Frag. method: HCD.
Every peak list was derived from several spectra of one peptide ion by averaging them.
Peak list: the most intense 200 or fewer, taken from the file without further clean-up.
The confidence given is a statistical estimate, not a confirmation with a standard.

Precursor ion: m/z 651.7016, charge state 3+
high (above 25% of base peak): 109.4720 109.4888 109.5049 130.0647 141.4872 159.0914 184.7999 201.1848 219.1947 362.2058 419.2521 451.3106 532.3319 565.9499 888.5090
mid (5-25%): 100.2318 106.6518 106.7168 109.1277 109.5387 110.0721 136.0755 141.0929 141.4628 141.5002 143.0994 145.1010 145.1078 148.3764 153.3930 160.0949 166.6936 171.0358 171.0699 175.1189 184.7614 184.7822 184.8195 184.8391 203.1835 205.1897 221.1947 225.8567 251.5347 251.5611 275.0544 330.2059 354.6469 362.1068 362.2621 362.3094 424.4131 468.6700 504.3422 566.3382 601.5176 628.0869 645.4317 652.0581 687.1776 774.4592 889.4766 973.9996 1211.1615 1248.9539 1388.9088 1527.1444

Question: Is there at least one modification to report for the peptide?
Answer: Yes, modified as follows: an iTRAQ 8-plex tag on the N-terminus and an iTRAQ 8-plex tag on K11.

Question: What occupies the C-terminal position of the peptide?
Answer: Residue: lysine (K).

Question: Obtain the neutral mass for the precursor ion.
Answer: 1952.083 Da = 3 × (m/z − 1.00728).

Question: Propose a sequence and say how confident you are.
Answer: (itraq8)-NLLENWLAEDK(itraq8)
Match probability: 0.99
Lower-ranked matches: none

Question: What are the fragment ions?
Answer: 159.0914 imm. W, 532.3319 b2, 419.2521 b1, 451.3106 y1, 888.5090 b5, 504.3422 a2, 566.3382 y2, 774.4592 b4, 645.4317 b3, 160.0949 imm. W isotope

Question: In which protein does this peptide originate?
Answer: Clathrin heavy chain 1 (CHC1, Q0WNJ6), residues 459 to 469; it is shared, with other genes numbering 1.